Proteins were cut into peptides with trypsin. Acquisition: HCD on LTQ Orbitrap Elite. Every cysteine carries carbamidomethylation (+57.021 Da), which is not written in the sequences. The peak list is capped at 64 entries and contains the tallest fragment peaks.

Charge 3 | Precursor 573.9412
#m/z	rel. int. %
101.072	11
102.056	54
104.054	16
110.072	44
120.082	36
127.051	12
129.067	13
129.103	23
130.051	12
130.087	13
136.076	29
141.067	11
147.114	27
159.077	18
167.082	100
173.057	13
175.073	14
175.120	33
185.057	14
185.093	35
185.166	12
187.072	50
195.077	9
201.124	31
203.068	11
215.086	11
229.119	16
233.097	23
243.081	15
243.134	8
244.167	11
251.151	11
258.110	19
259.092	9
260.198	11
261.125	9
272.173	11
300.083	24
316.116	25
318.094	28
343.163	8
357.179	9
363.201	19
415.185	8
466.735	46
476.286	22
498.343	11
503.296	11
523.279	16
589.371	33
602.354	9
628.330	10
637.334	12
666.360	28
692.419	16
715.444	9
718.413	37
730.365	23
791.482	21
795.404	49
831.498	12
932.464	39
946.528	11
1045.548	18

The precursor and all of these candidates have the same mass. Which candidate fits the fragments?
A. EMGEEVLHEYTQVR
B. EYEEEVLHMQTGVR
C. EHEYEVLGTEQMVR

Option A. b and y ions matched: 10 for A, 1 for B and 1 for C.

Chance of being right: 0.99
Peak assignments:
- 101.07: Imm-Q
- 102.06: a1
- 104.05: Imm-M
- 110.07: Imm-H
- 136.08: Imm-Y
- 175.12: y1
- 233.10: a2
- 243.08: b2-H2O
- 316.12: int. GEE
- 415.19: int. GEEV
- 466.74: y7(2+)
- 503.30: y4
- 523.28: y8(2+)
- 628.33: y10-H2O(2+)
- 637.33: y10(2+)
- 666.36: y5
- 730.37: y12(2+)
- 795.40: y6
- 932.46: y7
- 1045.55: y8